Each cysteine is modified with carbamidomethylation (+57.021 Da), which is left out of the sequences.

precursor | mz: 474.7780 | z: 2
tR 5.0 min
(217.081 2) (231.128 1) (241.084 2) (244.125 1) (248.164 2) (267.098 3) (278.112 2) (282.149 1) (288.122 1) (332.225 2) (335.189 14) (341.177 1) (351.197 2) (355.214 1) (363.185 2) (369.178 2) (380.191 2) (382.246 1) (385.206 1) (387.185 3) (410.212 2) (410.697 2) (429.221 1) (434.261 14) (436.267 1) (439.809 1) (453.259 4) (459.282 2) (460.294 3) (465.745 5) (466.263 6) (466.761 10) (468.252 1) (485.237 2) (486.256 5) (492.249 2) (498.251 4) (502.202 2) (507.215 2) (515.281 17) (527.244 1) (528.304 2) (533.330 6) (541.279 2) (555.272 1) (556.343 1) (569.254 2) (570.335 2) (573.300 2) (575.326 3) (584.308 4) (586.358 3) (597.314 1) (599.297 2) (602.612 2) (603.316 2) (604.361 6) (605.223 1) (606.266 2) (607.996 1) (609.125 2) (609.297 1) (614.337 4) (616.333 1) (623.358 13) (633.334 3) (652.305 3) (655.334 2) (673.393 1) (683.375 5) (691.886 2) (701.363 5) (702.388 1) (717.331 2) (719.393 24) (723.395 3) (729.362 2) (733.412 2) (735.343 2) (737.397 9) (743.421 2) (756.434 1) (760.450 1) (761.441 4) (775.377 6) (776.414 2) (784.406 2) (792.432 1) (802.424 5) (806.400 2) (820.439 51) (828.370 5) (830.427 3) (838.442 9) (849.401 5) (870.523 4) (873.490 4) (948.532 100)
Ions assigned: y2 (248.164), y3 (335.189), b7^2 (351.197), internal DAVV (385.206), internal TDAV (387.185), y4 (434.261), parent-NH3^2 (466.263), b5-NH3 (498.251), b5 (515.281), y5 (533.330), y6-H2O (586.358), b6-NH3 (597.314), y6 (604.361), b7-H2O (683.375), y7 (719.393), b8-H2O (784.406), b8 (802.424), y8 (820.439), parent (948.532)
Shortlist:
1. KTDAVVSTK | 90%
PTMs: none
Calculated monoisotopic mass: 947.5288 Da
Precursor mass error: +13.4 ppm
Intensity explained: 57%
Bond coverage: 8 of 8
Source protein: Histidine kinase (SAMN05444388_10737, A0A1M5QHN7)

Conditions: Sample organism: Flavobacterium johnsoniae. The proteins underwent trypsin digestion. Tandem mass spectra were obtained on timsTOF Pro.